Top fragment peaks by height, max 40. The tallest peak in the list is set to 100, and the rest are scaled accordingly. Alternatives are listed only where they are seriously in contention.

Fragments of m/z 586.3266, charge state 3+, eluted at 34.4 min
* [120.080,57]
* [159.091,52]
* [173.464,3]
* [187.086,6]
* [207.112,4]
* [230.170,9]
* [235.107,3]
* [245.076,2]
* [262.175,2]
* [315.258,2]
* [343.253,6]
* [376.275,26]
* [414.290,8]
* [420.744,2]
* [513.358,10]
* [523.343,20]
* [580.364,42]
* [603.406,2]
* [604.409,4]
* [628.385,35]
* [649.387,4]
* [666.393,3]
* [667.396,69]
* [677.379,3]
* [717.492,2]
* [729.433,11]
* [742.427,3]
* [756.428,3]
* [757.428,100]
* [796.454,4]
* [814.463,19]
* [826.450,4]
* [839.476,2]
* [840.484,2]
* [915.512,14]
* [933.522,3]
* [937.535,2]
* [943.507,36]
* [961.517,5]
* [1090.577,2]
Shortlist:
  (tmt)-IAVDEWFSGFK(tmt): near certain, 99%
Modified residues: a TMT 6/10/11-plex tag on the N-terminus and a TMT 6/10/11-plex tag on K11; Chemical formula: C79[13C]8H127N15[15N]2O21; Calculated monoisotopic mass: 1755.9602 Da; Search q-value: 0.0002; Measured neutral mass: 1755.958 Da
Assigned peaks:
* [120.080,57] = imm F
* [159.091,52] = imm W
* [173.464,3] = unknown
* [187.086,6] = unknown
* [207.112,4] = FS-28 internal
* [230.170,9] = whole tag
* [235.107,3] = FS internal
* [245.076,2] = DE internal
* [262.175,2] = y2^2
* [315.258,2] = a1
* [343.253,6] = b1
* [376.275,26] = y1
* [414.290,8] = b2
* [420.744,2] = unknown
* [513.358,10] = b3
* [523.343,20] = y2
* [580.364,42] = y3
* [603.406,2] = unknown
* [604.409,4] = unknown
* [628.385,35] = b4
* [649.387,4] = y4-18
* [666.393,3] = unknown
* [667.396,69] = y4
* [677.379,3] = unknown
* [717.492,2] = unknown
* [729.433,11] = a5
* [742.427,3] = unknown
* [756.428,3] = unknown
* [757.428,100] = b5
* [796.454,4] = y5-18
* [814.463,19] = y5
* [826.450,4] = unknown
* [839.476,2] = unknown
* [840.484,2] = unknown
* [915.512,14] = a6
* [933.522,3] = unknown
* [937.535,2] = unknown
* [943.507,36] = b6
* [961.517,5] = unknown
* [1090.577,2] = b7

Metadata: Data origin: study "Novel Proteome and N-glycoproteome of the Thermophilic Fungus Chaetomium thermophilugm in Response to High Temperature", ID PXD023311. The specimen is from Thermochaetoides thermophila. Experimental condition: strain: CGMCC 3.17990; material: mycelium; medium: CCM medium; time: 3 days growth; temperature: 30, 50 and 55 °C mixed in one TMT set; fraction: 15. Digestion of the proteins employed trypsin. These are HCD spectra acquired on Q Exactive Plus.